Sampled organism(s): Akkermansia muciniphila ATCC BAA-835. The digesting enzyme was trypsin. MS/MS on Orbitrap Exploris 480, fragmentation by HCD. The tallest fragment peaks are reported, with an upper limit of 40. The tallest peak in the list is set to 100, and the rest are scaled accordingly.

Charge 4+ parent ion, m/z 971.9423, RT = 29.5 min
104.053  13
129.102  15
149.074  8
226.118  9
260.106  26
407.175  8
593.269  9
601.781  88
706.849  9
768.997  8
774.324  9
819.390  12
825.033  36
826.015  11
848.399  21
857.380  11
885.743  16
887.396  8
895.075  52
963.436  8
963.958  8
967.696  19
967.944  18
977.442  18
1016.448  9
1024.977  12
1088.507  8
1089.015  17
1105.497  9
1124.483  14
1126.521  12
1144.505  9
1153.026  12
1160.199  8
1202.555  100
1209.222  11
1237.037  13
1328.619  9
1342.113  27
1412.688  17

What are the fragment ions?
Imm-M (104.053), int PQ (226.118), b2 (260.106), b3 (407.175), y10-NH3++ (593.269), y10++ (601.781), y12++ (706.849), b20+++ (768.997), b6 (774.324), b22+++ (825.033), y7 (848.399), b23+++ (857.380), b24+++ (895.075), p-NH3++++ (967.696), p-NH3++++ M+1 (967.944), y8 (977.442), b8 (1016.448), y19++ (1024.977), y20++ (1089.015), y9 (1105.497), b19++ (1124.483), y30+++ (1126.521), b9 (1144.505), y31+++ (1160.199), y10 (1202.555), y32+++ (1209.222), b22++ (1237.037), b24++ (1342.113), y12 (1412.688)

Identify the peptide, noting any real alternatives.
MQFTHEIEQMCCVKKGCNHGPAPIPQEGNWTQSR, 99%

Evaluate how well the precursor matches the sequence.
Theoretical m/z 971.9441; mass error -1.9 ppm.

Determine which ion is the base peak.
The m/z 1202.555 peak is y10, meaning the last 10 residues (PQEGNWTQSR), charge 1+.

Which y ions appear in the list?
y7, y8, y9, y10, y12, y19, y20, y30, y31 and y32.

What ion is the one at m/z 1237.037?
What appears at m/z 1237.037 is b22++, namely the first 22 residues (MQFTHEIEQMCCVKKGCNHGPA), charge 2+.